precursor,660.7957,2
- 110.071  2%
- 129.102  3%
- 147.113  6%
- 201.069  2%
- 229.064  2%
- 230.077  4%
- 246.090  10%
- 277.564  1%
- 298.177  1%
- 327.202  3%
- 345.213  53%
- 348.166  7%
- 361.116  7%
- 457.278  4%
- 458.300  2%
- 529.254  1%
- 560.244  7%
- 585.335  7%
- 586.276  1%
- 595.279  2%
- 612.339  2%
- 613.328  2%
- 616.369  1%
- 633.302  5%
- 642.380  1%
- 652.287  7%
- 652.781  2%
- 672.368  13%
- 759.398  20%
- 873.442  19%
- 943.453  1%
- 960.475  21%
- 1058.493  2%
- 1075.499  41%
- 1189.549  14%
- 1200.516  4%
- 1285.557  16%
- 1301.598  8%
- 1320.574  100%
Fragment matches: y1-H2O at 129.102; y1 at 147.113; b2-NH3 at 229.064; ND internal at 230.077; b2 at 246.090; b3 at 361.116; y5 at 457.278; y12-H2O^2 at 529.254; y7 at 585.335; y13-H2O^2 at 586.276; y13^2 at 595.279; parent-NH3^2 at 652.287; y8 at 672.368; y9 at 759.398; y10 at 873.442; y11-NH3 at 943.453; y11 at 960.475; y12 at 1075.499; y13 at 1189.549
Proposed peptides:
- MNDSNSSGAGGPVK - 99%
Modified residues: none | Monoisotopic mass: 1319.5776 Da | Precursor mass error: -0.6 ppm | Share of listed intensity explained: 45% | Bonds covered: 9 of 13 | Protein match: Ras-related protein Rab-8B (Rab8b, P61028) | Position in protein: 177-190 | Measured neutral mass: 1319.577 Da

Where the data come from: The specimen is from Mus musculus. Experimental condition: material: CD4+ effector T cells; extract: Strep-Tactin affinity purification of PD-1 complexes. Enzyme used for proteolysis: trypsin. Acquisition instrument: Orbitrap Fusion Lumos. The peak lists were processed by MaxQuant, which moves fragments of known charge to their 1+ m/z.